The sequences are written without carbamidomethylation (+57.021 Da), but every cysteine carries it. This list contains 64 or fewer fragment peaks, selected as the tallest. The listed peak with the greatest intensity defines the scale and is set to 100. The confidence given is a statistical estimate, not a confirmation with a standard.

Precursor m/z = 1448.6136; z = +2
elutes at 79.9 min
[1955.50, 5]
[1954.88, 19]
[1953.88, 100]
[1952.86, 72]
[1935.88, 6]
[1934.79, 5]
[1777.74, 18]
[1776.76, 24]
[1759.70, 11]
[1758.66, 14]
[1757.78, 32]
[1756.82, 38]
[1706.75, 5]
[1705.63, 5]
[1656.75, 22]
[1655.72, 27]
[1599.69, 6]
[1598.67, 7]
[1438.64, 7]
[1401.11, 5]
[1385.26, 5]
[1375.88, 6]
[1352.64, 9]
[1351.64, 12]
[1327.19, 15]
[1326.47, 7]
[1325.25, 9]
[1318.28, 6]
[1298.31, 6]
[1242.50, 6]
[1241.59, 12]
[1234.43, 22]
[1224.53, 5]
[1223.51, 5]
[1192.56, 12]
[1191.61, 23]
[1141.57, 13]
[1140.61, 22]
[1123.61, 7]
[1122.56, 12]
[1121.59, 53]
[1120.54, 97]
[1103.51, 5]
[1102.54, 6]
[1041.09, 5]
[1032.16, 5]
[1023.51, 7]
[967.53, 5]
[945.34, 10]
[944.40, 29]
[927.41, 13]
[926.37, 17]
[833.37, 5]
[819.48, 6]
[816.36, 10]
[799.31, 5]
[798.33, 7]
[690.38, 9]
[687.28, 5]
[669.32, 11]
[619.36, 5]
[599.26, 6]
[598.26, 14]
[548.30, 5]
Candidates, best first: {"EDGQWAEQPVTGCSCAPGFEAAEGNTK": "99%"}
Modifications: only the fixed ones
Calculated mass: 2895.2076 Da
Cleavages seen: 16 of 26
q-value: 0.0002
Organism: Homo sapiens
Neutral mass: 2895.213 Da
Order not shown by the fragments: E1-G3, W5-A6, P9-V10, P17-F19, E23-K27
Marked peaks: 548.30 y5, 619.36 y6 +A, 690.38 y7 +A, 819.48 y8 +E, 1120.54 y11 +PGF, 1191.61 y12 +A, 1351.64 y13 +C, 1438.64 y14 +S, 1598.67 y15 +C, 1655.72 y16 +G, 1756.82 y17 +T, 1952.86 y19 +PV, 1041.09 y20 2+ +Q, 1234.43 y23 2+ +WAE, 1298.31 y24 2+ +Q, 687.28 b6, 816.36 b7 +E, 944.40 b8 +Q, 1140.61 b10 +PV, 1241.59 b11 +T, 1705.63 b15, 1776.76 b16 +A, 1102.54 y11-H2O, 1934.79 y19-H2O, 1032.16 y20-H2O 2+, 598.26 b5-H2O, 669.32 b6-H2O, 798.33 b7-H2O, 926.37 b8-H2O, 1223.51 b11-H2O, 1224.53 b11-NH3, 945.34 b8 13C, 1121.59 y11 13C, 1141.57 b10 13C, 1192.56 y12 13C, 1242.50 b11 13C, 1352.64 y13 13C, 1599.69 y15 13C, 1656.75 y16 13C, 1706.75 b15 13C, 1757.78 y17 13C, 1777.74 b16 13C, 1953.88 y19 13C

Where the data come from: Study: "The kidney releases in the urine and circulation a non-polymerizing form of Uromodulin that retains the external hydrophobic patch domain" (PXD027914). Material from Homo sapiens was analysed. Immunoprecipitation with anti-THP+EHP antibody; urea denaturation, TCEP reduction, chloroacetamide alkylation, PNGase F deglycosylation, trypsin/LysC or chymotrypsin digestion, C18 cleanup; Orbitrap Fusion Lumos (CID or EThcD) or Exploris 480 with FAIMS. Recorded for this sample: method: Orbitrap Fusion Lumos, trypsin digest, CID. Proteins were cut into peptides with trypsin. How were the ions fragmented? By CID. The fragment scans are low resolution (about ±0.5 m/z).